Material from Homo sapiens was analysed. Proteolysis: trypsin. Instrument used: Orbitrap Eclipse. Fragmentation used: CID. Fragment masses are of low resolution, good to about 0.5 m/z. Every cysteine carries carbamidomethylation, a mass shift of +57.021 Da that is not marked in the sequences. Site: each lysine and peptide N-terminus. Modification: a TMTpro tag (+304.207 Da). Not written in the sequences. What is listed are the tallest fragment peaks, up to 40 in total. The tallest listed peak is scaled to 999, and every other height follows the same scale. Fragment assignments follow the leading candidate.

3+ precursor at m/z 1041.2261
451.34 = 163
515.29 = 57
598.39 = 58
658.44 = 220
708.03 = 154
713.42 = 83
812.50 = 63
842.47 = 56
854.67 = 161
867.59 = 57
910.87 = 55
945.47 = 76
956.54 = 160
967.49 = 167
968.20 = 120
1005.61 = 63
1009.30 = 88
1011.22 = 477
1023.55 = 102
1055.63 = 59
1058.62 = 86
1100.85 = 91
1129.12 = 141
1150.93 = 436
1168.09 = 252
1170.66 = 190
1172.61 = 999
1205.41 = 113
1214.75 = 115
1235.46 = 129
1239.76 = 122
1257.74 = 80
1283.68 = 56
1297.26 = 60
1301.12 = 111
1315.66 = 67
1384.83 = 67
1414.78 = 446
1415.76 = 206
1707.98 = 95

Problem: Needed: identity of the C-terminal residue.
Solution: Lysine, K.

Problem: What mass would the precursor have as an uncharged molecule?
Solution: Take the m/z, subtract 1.00728, multiply what remains by 3, and you get 3120.656 Da.

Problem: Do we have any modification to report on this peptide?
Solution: Nope.

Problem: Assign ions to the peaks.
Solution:
| m/z | ion |
|---|---|
| 451.34 | y1 |
| 598.39 | y2 |
| 658.44 | b8(2+) |
| 708.03 | b9(2+) |
| 713.42 | y3 |
| 842.47 | y4 |
| 854.67 | y12(2+) |
| 945.47 | b5 |
| 956.54 | y5 |
| 967.49 | b14-H2O(2+) |
| 1023.55 | y15-H2O(2+) |
| 1055.63 | y6 |
| 1058.62 | b6 |
| 1170.66 | y7 |
| 1205.41 | b18(2+) |
| 1283.68 | y8 |
| 1315.66 | b8 |
| 1384.83 | y9 |
| 1414.78 | b9 |
| 1415.76 | b9 isotope |
| 1707.98 | y12 |

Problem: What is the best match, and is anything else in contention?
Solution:
* TNFDYLQEVPILTLDVNEDFK (99%)

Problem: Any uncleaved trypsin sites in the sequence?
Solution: Count: 0.

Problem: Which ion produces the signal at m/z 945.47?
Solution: The m/z 945.47 peak is b5, meaning the first 5 residues (TNFDY), charge 1+.

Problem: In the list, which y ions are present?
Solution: y1, y2, y3, y4, y5, y6, y7, y8, y9 and y12.

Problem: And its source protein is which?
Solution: Deoxycytidine kinase (DCK, P27707), residues 223 to 243.